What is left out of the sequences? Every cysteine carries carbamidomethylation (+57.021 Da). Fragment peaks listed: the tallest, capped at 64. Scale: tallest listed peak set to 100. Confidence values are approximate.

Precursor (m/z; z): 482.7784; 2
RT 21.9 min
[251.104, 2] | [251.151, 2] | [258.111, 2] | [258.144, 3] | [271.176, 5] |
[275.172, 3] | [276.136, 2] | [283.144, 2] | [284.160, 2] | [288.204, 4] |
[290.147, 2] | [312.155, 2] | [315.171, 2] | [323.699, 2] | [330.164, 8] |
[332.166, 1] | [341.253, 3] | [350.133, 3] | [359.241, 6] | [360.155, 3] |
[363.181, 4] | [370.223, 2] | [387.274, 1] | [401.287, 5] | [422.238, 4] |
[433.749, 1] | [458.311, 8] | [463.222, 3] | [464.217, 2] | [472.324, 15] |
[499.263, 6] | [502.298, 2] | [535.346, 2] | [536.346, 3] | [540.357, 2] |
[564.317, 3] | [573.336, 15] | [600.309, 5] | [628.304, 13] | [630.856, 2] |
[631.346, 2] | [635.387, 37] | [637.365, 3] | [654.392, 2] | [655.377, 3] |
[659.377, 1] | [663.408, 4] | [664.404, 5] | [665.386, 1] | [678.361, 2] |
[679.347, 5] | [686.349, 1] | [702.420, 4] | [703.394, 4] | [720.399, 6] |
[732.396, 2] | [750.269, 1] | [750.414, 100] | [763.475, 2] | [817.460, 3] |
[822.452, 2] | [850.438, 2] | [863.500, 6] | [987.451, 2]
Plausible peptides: {"TLDYAIIR": "near certain, 99%"}
Modified residues: none
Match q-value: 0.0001
Residues the ladder does not order: I7-R8
Assigned peaks: y6 750.414, y5 635.387, y4 472.324, b3 330.164, y7 863.500, y2-17 271.176, y3 401.287, y2 288.204, internal DYA 350.133, internal LDYA 463.222, b3-18 312.155
Probable co-eluting peptide: VRENEPFDVALR (3+, m/z 482.26): y3 359.241, y4 458.311, b4 499.263, y5 573.336, b5 628.304, y7 817.460, b8 987.451

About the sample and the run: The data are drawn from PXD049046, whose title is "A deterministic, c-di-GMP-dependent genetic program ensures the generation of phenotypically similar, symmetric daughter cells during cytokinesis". The biological material was derived from Myxococcus xanthus. The sample was digested using trypsin. MS2 spectra: HCD, acquired on Orbitrap Exploris 480.